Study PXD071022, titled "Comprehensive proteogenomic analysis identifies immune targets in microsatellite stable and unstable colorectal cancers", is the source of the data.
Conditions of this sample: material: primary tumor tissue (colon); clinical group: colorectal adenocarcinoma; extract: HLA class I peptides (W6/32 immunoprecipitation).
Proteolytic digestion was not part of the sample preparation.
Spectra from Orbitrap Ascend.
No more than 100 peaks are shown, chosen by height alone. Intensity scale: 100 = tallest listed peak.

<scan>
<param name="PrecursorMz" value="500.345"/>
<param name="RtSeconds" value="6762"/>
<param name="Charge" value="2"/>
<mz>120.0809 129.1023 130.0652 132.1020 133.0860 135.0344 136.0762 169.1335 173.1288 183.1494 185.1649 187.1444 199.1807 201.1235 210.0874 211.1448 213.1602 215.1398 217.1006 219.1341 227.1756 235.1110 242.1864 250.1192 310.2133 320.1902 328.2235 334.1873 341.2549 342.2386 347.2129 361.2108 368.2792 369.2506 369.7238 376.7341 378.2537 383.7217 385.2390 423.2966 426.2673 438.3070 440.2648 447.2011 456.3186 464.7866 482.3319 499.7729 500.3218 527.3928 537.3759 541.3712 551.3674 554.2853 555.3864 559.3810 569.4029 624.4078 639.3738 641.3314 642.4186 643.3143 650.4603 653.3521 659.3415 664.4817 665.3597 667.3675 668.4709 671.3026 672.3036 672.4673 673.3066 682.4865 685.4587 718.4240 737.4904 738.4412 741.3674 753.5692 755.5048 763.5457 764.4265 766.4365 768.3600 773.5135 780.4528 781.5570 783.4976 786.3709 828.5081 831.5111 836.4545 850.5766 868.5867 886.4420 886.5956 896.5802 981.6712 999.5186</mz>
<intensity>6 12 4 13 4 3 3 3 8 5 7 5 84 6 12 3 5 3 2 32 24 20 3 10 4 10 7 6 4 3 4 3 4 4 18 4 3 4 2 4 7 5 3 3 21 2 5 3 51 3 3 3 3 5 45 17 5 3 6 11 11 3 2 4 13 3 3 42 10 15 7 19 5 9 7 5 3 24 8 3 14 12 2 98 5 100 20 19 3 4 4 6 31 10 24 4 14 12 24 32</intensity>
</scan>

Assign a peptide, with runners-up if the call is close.
LLTLKLVSL (almost certain)

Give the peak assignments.
132.1020: y1; 199.1807: a2; 201.1235: y2-H2O; 219.1341: y2; 227.1756: b2; 310.2133: b3-H2O; 328.2235: b3; 341.2549: KLV internal; 378.2537: y7-H2O²⁺; 423.2966: b4-H2O; 456.3186: LTLK internal; 541.3712: y5-H2O; 559.3810: y5; 569.4029: b5; 664.4817: b6-H2O; 672.4673: y6; 682.4865: b6; 755.5048: y7-H2O; 763.5457: b7-H2O; 773.5135: y7; 781.5570: b7; 850.5766: b8-H2O; 868.5867: b8; 886.5956: y8